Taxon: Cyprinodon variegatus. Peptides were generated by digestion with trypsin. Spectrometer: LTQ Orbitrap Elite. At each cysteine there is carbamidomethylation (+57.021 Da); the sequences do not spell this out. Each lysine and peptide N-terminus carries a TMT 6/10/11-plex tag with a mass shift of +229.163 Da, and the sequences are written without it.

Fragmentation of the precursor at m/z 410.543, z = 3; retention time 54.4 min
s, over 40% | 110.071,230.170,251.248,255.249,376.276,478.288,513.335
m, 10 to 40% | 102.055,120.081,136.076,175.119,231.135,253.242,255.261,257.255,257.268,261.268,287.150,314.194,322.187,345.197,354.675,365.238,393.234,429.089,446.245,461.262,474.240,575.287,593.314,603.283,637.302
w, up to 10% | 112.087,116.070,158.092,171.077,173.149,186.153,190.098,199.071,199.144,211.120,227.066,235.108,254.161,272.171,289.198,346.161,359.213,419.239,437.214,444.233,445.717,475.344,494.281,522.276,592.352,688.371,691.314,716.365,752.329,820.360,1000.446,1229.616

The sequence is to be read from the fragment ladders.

Neutral mass 1228.607 Da (precursor m/z 410.543, 3+).

Start at 19.018 (water plus a proton) and follow the y series from the C-terminus:
y1 175.119: +156.101 = R
y3 478.288: +303.169 = a gap (could be F + R, in either order)
y4 593.314: +115.026 = D
Subtract the last y ion from the whole peptide (MH+): 636.30 = an open gap

We read the b series from the N-terminus, starting from a proton (1.007):
b1 393.234: +392.227 = Y with the terminal +229.16
b2 522.276: +129.042 = E
b3 637.302: +115.026 = perhaps D
b4 752.329: +115.027 = D
Mass difference, last b ion to MH+ minus H2O: 459.27 = an open gap

From these steps alone: YE<gap 115.026>D<gap 303.169>R.

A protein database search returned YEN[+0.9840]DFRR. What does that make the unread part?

N[+0.9840] accounts for the 115.026 gap (calc. 115.027).
FR accounts for the 303.169 gap (calc. 303.170).
Total: 1228.604 Da calculated, 1228.607 Da from the precursor.

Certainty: high
Labelled peaks: [(102.06, "Imm-E"), (112.09, "Imm-R-NH3"), (120.08, "Imm-F"), (136.08, "Imm-Y"), (158.09, "y1-NH3"), (175.12, "y1"), (230.17, "tag ion"), (231.14, "y3-NH3²⁺"), (314.19, "y2-NH3"), (346.16, "y5-NH3²⁺"), (354.68, "y5²⁺"), (365.24, "a1"), (393.23, "b1"), (461.26, "y3-NH3"), (478.29, "y3"), (494.28, "a2"), (522.28, "b2"), (593.31, "y4"), (637.30, "b3"), (691.31, "y5-NH3"), (752.33, "b4"), (820.36, "y6-NH3"), (1229.62, "precursor")]